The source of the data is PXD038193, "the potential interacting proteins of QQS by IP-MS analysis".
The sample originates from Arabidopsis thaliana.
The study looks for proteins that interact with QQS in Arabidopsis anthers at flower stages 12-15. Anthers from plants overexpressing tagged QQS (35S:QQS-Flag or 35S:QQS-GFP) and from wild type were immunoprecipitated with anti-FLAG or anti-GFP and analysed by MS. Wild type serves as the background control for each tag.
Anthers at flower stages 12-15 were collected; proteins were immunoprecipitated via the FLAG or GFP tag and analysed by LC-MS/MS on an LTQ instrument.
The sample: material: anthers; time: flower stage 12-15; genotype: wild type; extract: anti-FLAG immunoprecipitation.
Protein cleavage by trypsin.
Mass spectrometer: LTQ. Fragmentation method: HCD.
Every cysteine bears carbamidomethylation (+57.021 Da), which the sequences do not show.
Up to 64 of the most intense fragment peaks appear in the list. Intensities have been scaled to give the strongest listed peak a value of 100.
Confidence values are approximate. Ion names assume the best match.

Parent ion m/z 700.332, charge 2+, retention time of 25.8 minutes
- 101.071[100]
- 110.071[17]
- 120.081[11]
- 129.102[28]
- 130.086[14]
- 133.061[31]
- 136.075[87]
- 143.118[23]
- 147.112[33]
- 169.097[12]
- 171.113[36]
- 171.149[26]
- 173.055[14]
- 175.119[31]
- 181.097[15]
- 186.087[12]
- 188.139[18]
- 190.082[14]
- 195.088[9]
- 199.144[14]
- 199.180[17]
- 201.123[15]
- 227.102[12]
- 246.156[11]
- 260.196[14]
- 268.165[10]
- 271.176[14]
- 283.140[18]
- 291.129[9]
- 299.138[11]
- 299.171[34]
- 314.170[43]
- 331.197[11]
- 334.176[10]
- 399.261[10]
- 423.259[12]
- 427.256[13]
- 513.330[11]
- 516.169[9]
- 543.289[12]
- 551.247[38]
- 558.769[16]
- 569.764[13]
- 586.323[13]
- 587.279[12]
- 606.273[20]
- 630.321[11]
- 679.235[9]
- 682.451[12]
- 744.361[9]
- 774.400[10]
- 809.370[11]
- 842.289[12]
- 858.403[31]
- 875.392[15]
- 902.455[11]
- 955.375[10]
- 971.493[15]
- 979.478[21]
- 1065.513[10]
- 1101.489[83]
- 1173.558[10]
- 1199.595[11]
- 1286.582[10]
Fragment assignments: 147.112 = y1; 260.196 = y2; 423.259 = y3; 586.323 = y4; 875.392 = y6; 1101.489 = y8; 551.247 = y8(2+); 171.113 = b2; 299.171 = b3; 129.102 = y1-H2O; 130.086 = y1-NH3; 606.273 = y9-H2O(2+); 143.118 = a2; 271.176 = a3; 283.140 = int. GQP; 679.235 = int. PECEY; 101.071 = immonium Q; 136.075 = immonium Y
Peptide: IGQPECEYYLK (prob. 0.99)
Modifications: only the fixed ones
Molecular formula: C63H94N14O20S
Cleavages seen: 7 of 10
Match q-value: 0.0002
Protein's organism: Arabidopsis thaliana
Measured neutral mass: 1398.649 Da
Stretches of unproven order: I1-G2, P4-E5, C6-E7